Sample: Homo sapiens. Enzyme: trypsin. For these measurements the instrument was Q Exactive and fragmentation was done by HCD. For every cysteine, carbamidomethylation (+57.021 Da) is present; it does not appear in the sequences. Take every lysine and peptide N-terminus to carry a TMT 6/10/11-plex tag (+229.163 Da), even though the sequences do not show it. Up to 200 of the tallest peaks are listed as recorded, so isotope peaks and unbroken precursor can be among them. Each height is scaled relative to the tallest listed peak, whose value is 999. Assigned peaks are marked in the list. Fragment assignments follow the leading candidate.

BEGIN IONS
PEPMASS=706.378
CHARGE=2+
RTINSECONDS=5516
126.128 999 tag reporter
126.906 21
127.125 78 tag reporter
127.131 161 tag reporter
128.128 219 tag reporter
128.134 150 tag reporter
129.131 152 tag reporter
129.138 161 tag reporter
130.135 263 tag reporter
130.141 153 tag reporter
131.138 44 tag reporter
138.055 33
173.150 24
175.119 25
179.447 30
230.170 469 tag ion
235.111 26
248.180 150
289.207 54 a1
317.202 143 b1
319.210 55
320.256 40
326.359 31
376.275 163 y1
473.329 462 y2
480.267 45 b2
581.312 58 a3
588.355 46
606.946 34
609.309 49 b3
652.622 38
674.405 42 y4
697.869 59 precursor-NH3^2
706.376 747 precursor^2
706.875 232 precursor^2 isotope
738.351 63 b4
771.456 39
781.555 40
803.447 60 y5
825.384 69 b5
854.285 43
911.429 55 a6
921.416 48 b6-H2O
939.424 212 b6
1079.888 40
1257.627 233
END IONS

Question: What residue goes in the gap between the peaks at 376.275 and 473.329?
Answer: Spacing 97.054 -> proline (P), residue mass 97.053.

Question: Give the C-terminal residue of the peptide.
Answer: K, lysine.

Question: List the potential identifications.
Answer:
1. SYEESNPK (firm, 99%)

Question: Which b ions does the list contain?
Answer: b1, b2, b3, b4, b5 and b6.

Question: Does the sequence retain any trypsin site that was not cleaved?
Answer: It has none.

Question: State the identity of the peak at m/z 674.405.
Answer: m/z 674.405 is y4: the last 4 residues (SNPK), charge 1+.